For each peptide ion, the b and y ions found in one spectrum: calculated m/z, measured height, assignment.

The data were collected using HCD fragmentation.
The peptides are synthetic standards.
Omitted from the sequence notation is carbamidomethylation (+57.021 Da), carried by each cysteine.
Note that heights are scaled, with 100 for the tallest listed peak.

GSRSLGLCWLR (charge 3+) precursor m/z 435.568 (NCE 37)
175.1190 52 y1
237.6448 4 y3^2
288.2030 41 y2
301.1619 11 b3
317.6601 4 y4^2
388.1939 12 b4
474.2823 77 y3
501.2780 11 b5
558.2994 100 b6
634.3130 90 y4
671.3835 25 b7
747.3970 5 y5
804.4185 9 y6
831.4141 3 b8

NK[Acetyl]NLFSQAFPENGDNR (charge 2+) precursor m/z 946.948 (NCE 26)
175.1190 1 y1
285.1557 30 b2
289.1619 8 y2
399.1987 17 b3
461.2103 3 y4
512.2827 25 b4
575.2532 6 y5
659.3511 7 b5
746.3832 2 b6
801.3486 100 y7
945.4789 11 b8
948.4170 33 y8
1019.4541 25 y9
1092.5472 11 b9
1147.5127 12 y10
1234.5447 37 y11
1381.6132 33 y12
1494.6971 9 y13
1608.7401 16 y14

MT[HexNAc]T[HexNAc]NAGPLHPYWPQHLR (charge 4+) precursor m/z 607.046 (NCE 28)
175.1190 14 y1
288.2030 6 y2
325.6903 4 y5^2
418.7299 2 y6^2
425.2619 8 y3
548.7880 19 y8^2
617.3174 9 y9^2
650.3733 48 y5
722.3859 28 y11^2
750.8966 69 y12^2
786.4152 41 y13^2
836.4526 16 y6
843.4366 34 y14^2
999.5159 6 y7
1096.5687 100 y8
1233.6276 13 y9
1443.7644 5 y11
1500.7859 6 y12